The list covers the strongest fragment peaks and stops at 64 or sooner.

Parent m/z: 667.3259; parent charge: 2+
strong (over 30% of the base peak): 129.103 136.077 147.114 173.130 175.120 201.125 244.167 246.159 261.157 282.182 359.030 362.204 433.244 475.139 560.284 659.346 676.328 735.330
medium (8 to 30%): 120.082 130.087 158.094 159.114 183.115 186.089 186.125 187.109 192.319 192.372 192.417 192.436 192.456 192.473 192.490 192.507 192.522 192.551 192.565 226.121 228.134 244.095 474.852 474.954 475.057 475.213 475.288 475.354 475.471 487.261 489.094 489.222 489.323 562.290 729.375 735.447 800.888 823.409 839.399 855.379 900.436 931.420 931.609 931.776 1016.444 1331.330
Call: no confident match
Observed mass: 1332.637 Da

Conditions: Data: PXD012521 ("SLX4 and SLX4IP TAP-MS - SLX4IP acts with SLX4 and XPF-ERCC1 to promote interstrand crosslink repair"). The sample comes from Homo sapiens. Conditions of this sample: strain: HEK293T; material: cells; treatment: mitomycin C; dose: 100 ng/ml; time: 24 h; extract: tandem affinity purification (streptavidin and S-protein beads). The proteins underwent trypsin digestion. Measured on Q Exactive (HCD).